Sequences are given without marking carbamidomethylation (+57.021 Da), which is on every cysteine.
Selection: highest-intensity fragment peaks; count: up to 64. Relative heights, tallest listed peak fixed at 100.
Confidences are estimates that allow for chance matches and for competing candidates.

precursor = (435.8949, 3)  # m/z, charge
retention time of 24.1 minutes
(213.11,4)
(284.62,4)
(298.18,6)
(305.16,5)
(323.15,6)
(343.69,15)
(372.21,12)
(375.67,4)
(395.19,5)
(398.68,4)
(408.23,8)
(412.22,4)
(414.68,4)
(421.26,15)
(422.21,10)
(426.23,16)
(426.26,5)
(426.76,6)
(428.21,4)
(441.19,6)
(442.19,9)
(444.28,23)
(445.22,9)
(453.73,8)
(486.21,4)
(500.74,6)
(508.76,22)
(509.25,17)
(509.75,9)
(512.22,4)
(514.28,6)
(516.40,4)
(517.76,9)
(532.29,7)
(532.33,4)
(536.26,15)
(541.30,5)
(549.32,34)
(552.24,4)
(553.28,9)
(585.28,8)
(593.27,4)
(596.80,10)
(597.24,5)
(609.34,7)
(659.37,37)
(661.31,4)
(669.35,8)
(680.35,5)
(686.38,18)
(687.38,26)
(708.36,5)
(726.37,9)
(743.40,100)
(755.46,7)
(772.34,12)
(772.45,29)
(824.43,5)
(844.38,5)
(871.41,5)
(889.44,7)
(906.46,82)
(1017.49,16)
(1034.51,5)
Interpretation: ISAQYGHQVFR
Confidence: almost certain, 99%
Modified residues: none | Molecular formula: C59H88N18O16 | Theoretical neutral mass: 1304.6626 Da | Precursor mass error: +0.2 ppm | Intensity explained: 53% | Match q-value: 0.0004 | Neutral mass: 1304.663 Da | Residues the ladder does not order: V9-R11
Annotation: 421.26 (y3), 549.32 (y4), 686.38 (y5), 343.69 (y5²⁺), 743.40 (y6), 372.21 (y6²⁺), 906.46 (y7), 453.73 (y7²⁺), 1034.51 (y8), 517.76 (y8²⁺), 553.28 (y9²⁺), 596.80 (y10²⁺), 305.16 (y2-NH3), 532.29 (y4-NH3), 669.35 (y5-NH3), 726.37 (y6-NH3), 889.44 (y7-NH3), 445.22 (y7-NH3²⁺), 1017.49 (y8-NH3), 509.25 (y8-NH3²⁺), 323.15 (int(GHQ)), 486.21 (int(QYGH))

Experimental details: Organism(s): Adineta vaga. The sample: material: whole animal soluble protein extract. Digest: trypsin. The spectra were recorded on timsTOF Pro.